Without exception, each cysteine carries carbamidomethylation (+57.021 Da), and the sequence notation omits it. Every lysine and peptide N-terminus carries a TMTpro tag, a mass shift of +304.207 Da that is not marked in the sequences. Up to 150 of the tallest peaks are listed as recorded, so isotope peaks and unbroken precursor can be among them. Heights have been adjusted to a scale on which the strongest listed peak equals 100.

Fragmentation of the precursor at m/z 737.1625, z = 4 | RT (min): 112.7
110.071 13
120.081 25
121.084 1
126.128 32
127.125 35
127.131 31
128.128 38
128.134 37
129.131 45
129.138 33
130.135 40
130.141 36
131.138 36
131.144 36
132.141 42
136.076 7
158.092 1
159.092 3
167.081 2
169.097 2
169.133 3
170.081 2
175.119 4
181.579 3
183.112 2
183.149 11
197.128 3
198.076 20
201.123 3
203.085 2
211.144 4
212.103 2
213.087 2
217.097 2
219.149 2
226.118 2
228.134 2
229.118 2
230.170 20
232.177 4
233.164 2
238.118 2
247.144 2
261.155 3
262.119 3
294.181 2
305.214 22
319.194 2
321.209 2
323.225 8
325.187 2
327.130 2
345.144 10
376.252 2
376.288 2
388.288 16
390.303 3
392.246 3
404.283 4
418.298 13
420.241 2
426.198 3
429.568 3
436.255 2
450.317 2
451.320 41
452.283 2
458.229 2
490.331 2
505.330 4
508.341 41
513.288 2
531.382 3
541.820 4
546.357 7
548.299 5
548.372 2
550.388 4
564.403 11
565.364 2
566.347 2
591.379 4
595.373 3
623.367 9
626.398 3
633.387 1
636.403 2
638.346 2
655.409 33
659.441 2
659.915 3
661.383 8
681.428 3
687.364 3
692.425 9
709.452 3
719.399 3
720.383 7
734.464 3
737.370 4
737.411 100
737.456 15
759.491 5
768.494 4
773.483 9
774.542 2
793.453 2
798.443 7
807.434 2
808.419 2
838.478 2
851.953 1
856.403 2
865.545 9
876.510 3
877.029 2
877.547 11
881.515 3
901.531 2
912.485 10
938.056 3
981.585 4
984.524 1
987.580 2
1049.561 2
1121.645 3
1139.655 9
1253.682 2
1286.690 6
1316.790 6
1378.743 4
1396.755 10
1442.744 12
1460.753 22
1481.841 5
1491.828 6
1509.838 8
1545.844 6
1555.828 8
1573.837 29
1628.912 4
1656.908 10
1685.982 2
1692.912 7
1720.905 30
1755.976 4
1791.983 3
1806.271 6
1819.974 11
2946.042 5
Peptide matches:
1. DKETGM[Oxidation]SSLFVFNPIFGK | 99%
Mods: oxidation on M6 | Matched intensity: 62% | From protein: ER membrane protein complex subunit 1 (Emc1, Q8C7X2) | Residues: 597-614 | Organism: Mus musculus | Measured neutral mass: 2944.621 Da | Order taken from the database: K2-E3, F12-N13
Fragment ions: immonium F (120.081), immonium F+i (121.084), reporter (126.128), reporter (127.125), reporter (127.131), reporter (128.128), reporter (128.134), reporter (129.131), reporter (129.138), reporter (130.135), reporter (130.141), reporter (131.138), reporter (131.144), reporter (132.141), internal-SL-H2O (183.112), internal-PI-CO (183.149), internal-SL (201.123), internal-PI (211.144), internal-NP (212.103), internal-FV-CO (219.149), internal-FV (247.144), internal-FN (262.119), whole tag (305.214), internal-NPI (325.187), a1 (392.246), b1 (420.241), y1 (451.320), y2-H2O (490.331), y2 (508.341), b4(2+) (541.820), y3 (655.409), b7(2+) (687.364), y4 (768.494), b10-H2O(2+) (851.953), y5 (865.545), b3 (981.585), b5-H2O (1121.645), b5 (1139.655), b6 (1286.690), b8-CH4SO (1396.755), b8-H2O (1442.744), b8 (1460.753), b9-CH4SO (1509.838), a9 (1545.844), b9-H2O (1555.828), b9 (1573.837), b10-CH4SO (1656.908), a10 (1692.912), b10 (1720.905), b11-CH4SO (1755.976), a11 (1791.983), b11 (1819.974)

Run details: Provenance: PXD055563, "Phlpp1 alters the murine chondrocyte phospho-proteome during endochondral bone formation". The sample was prepared from Mus musculus. Experimental condition: material: chondrocytes; extract: total protein (unenriched); fraction: 08. The proteins were cleaved with trypsin. Instrument used: Orbitrap Fusion Lumos.